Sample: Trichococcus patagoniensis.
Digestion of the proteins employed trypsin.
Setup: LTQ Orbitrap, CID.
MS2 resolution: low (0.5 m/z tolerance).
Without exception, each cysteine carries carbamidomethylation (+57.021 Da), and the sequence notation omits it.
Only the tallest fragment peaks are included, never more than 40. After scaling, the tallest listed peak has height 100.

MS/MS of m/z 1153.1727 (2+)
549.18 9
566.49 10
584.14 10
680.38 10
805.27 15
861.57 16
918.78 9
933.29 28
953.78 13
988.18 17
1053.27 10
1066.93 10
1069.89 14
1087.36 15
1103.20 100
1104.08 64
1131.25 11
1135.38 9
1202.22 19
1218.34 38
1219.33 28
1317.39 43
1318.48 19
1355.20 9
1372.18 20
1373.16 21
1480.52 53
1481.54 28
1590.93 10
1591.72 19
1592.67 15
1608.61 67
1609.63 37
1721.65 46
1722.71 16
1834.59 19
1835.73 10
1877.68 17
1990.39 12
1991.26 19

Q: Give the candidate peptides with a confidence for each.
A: TANIALIQYVDGIKTYIIAPK 99%

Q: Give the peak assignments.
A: 805.27 y7+; 933.29 y8+; 1103.20 y10+; 1218.34 y11+; 1317.39 y12+; 1480.52 y13+; 1608.61 y14+; 1721.65 y15+; 861.57 y15++; 1834.59 y16+; 953.78 y17++; 1066.93 y19++; 584.14 b6+; 988.18 b9+; 1087.36 b10+; 1202.22 b11+; 1877.68 b17+; 1104.08 y10+ isotope; 1219.33 y11+ isotope; 1318.48 y12+ isotope; 1481.54 y13+ isotope; 1609.63 y14+ isotope; 1722.71 y15+ isotope; 1835.73 y16+ isotope